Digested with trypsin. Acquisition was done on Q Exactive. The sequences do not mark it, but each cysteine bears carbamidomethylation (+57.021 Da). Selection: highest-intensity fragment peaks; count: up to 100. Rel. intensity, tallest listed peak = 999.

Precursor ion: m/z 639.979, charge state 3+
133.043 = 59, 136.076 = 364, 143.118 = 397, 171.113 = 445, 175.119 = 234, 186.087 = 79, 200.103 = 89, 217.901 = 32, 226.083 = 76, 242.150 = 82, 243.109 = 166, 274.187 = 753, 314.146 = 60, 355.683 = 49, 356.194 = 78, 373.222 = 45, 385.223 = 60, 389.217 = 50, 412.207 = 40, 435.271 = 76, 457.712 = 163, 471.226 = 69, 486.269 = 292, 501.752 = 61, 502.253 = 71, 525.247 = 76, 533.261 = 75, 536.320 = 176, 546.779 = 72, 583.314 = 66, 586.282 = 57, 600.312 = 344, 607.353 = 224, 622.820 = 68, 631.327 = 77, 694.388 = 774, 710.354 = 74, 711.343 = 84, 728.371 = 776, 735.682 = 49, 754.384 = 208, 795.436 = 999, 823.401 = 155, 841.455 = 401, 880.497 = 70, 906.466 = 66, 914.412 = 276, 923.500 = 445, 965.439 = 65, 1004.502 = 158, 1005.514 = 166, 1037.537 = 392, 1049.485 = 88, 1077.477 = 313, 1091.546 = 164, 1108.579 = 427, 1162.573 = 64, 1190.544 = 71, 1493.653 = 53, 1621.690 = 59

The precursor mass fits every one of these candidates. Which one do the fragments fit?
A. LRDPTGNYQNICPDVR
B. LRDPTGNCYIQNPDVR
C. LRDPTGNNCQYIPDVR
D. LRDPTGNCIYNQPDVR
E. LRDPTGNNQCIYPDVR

B, that is, LRDPTGNCYIQNPDVR. The b and y ion matches total 7 for A, 15 for B, 7 for C, 12 for D and 7 for E.

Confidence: confident, 99%
Marked peaks:
y6+	728.371
y2+	274.187
y7+	841.455
imm Y	136.076
y5+	600.312
b9+	1077.477
y4+	486.269
b8+	914.412
y1+	175.119
b7+	754.384
QN internal	243.109
y8+ 13C	1005.514
b8++	457.712
y8+	1004.502
a9+	1049.485
y6-NH3+	711.343
IQ internal	242.150
IQN internal	356.194
y6-H2O+	710.354
b10+	1190.544
b5+	583.314
a10+	1162.573
b3+	385.223
imm C(cam)	133.043
y3+	389.217
y6-H2O++	355.683